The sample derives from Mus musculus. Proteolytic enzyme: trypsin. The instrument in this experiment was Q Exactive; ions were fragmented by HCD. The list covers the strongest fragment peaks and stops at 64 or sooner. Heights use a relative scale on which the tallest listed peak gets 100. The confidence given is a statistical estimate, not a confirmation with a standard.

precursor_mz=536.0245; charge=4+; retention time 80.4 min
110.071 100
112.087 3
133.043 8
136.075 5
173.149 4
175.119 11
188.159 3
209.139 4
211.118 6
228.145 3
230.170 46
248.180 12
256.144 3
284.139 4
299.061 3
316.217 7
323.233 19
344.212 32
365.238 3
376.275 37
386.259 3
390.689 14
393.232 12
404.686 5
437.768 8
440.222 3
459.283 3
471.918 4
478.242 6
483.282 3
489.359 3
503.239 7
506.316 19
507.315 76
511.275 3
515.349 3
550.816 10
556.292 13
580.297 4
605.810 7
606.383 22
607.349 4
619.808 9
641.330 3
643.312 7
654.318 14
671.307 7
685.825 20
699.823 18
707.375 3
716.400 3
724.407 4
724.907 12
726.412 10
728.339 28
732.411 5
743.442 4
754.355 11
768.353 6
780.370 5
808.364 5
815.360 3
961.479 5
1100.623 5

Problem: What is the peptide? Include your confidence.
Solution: [+229.1629]-NPDGDARPWC[+57.0215]HVMK[+229.1629]
Confidence: 0.99

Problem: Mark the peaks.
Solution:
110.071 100 imm. H
112.087 3 imm. R-NH3
133.043 8 imm. C(cam)
136.075 5 n/a
173.149 4 n/a
175.119 11 n/a
188.159 3 n/a
209.139 4 n/a
211.118 6 n/a
228.145 3 int(AR)
230.170 46 intact tag
248.180 12 n/a
256.144 3 int(PW-CO)
284.139 4 int(PW)
299.061 3 n/a
316.217 7 a1+
323.233 19 n/a
344.212 32 b1+
365.238 3 n/a
376.275 37 y1+
386.259 3 n/a
390.689 14 n/a
393.232 12 n/a
404.686 5 n/a
437.768 8 n/a
440.222 3 int(DARP)
459.283 3 n/a
471.918 4 y9+++
478.242 6 b7++
483.282 3 n/a
489.359 3 n/a
503.239 7 n/a
506.316 19 n/a
507.315 76 y2+
511.275 3 int(ARPW)
515.349 3 n/a
550.816 10 n/a
556.292 13 b3+
580.297 4 n/a
605.810 7 n/a
606.383 22 y3+
607.349 4 n/a
619.808 9 b9++
641.330 3 n/a
643.312 7 n/a
654.318 14 n/a
671.307 7 n/a
685.825 20 n/a
699.823 18 b10++
707.375 3 y9++
716.400 3 n/a
724.407 4 n/a
724.907 12 n/a
726.412 10 y4-NH3+
728.339 28 b5+
732.411 5 n/a
743.442 4 y4+
754.355 11 n/a
768.353 6 b11++
780.370 5 n/a
808.364 5 n/a
815.360 3 n/a
961.479 5 n/a
1100.623 5 n/a

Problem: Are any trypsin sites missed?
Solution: No missed sites.

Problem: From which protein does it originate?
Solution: Tissue-type plasminogen activator (Plat, P11214), residues 267 to 280.

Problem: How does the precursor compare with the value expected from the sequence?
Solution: The theoretical value, m/z 536.0251, yields a relative error of -1.1 ppm.

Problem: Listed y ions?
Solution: y1, y2, y3, y4 and y9.